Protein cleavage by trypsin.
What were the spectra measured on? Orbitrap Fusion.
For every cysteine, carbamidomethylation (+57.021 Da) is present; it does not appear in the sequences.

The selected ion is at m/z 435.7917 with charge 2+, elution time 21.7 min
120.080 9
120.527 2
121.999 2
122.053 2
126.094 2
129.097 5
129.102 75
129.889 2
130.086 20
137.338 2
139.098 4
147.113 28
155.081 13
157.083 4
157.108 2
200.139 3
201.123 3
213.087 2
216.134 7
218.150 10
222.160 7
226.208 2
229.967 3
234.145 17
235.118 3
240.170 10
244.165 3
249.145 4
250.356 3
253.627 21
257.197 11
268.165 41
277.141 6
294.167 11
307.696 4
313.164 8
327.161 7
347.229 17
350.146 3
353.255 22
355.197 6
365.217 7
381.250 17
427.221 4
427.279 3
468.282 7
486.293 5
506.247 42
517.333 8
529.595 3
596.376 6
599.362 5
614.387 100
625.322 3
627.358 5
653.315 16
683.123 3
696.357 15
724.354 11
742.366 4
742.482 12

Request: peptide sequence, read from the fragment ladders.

A precursor at m/z 435.7917 with charge 2+ means a neutral mass of 869.569 Da.

The y series goes from the C-terminus, and its starting value is water plus a proton (19.018):
y1 147.113: +128.095 = K
y2 234.145: +87.032 = S
y3 347.229: +113.084 = L/I
y5 517.333: +170.104 = possibly A + V, or G + L/I
y6 614.387: +97.054 = P
y7 742.482: +128.095 = K
From the end of the y ladder to the whole peptide (MH+): 128.09 = K

Result: KKP<170.104>LSK, incomplete where a mass is shown. Mass does not tell L from I, so L stands for either.

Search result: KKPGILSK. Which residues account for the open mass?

170.104 = GI (calculated 170.106)
Peptide mass: 869.570 Da (calculated).

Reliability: confident, 99%
Peaks accounted for: 129.102 y1-H2O, 130.086 y1-NH3, 147.113 y1, 216.134 y2-H2O, 234.145 y2, 240.170 b2-NH3, 257.197 b2, 268.165 int. PGI, 307.696 y6++, 347.229 y3, 381.250 int. PGIL, 427.279 precursor-NH3++, 468.282 int. PGILS, 517.333 y5, 596.376 y6-H2O, 614.387 y6, 742.482 y7